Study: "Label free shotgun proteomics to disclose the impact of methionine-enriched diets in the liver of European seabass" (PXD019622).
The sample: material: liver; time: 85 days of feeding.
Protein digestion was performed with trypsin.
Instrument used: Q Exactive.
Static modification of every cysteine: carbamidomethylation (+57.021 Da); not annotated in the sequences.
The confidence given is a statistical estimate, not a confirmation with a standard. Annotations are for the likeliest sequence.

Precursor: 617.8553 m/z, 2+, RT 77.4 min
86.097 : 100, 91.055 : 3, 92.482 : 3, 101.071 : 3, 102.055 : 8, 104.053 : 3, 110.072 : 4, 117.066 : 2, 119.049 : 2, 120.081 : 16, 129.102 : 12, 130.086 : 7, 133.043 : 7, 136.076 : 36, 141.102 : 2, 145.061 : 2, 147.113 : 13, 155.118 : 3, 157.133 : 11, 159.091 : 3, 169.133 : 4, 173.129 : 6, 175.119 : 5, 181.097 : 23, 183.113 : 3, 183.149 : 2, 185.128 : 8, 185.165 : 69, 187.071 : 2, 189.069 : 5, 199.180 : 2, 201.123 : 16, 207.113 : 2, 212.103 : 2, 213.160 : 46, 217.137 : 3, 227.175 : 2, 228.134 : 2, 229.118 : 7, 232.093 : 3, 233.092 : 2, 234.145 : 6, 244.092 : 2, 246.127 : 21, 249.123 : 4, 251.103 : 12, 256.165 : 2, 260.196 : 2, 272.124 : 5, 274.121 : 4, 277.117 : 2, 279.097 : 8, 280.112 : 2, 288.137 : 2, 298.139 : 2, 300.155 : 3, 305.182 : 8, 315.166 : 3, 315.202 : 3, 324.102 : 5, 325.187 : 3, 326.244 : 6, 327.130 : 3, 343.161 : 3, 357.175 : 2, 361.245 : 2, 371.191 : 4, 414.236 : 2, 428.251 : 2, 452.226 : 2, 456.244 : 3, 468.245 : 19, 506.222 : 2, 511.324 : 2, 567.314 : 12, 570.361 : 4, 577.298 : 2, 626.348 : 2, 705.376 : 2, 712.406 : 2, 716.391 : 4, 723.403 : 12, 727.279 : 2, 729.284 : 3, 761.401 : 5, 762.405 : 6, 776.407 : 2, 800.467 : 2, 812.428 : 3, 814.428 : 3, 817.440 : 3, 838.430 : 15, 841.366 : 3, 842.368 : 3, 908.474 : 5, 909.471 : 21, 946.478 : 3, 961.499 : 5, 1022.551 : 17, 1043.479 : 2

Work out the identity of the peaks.
y(1) +K 147.113
y(2) +S 234.145
y(3) +A 305.182
y(4) +Y 468.245
y(5) +V 567.314
y(7) +GV 723.403
y(8) +D 838.430
y(9) +A 909.471
y(10) +L 1022.551
b(2) +LV 213.160
b(3) +L 326.244
y(1)-H2O 129.102
y(1)-NH3 130.086
a(2) 185.165
int LA-CO 157.133
int LA 185.128
int AD 187.071
int ADG 244.092
int GVV 256.165
int DGV 272.124
int LAD 300.155
int ADGV 343.161
int LADG 357.175
int DGVV 371.191
immonium L/I 86.097
immonium Y 136.076

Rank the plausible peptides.
LVLADGVVYASK [0.99]

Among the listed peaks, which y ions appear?
y1, y2, y3, y4, y5, y7, y8, y9 and y10.

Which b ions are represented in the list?
b2 and b3.